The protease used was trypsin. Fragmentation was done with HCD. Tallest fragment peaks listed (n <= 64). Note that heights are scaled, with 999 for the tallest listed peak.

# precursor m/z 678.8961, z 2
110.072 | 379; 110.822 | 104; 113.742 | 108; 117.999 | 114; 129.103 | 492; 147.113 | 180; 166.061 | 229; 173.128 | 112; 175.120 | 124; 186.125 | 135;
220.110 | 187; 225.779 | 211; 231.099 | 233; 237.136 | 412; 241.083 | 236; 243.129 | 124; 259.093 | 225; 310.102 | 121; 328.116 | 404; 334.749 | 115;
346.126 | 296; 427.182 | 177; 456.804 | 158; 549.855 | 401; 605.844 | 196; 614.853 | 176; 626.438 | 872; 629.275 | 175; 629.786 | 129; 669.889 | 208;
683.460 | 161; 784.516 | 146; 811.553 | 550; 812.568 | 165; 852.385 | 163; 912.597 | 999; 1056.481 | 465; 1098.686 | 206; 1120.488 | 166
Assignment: EESVTGKPLLRK - 99%
Modifications: none; Bonds covered: 6 of 11; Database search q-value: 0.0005; Neutral mass: 1355.778 Da
Labelled peaks:
  129.103 y1-H2O
  147.113 y1
  186.125 internal GK
  231.099 a2
  241.083 b2-H2O
  259.093 b2
  328.116 b3-H2O
  346.126 b3
  427.182 b4-H2O
  456.804 y8²⁺
  549.855 y10²⁺
  605.844 b11²⁺
  626.438 y5
  669.889 p-H2O²⁺
  811.553 y7
  912.597 y8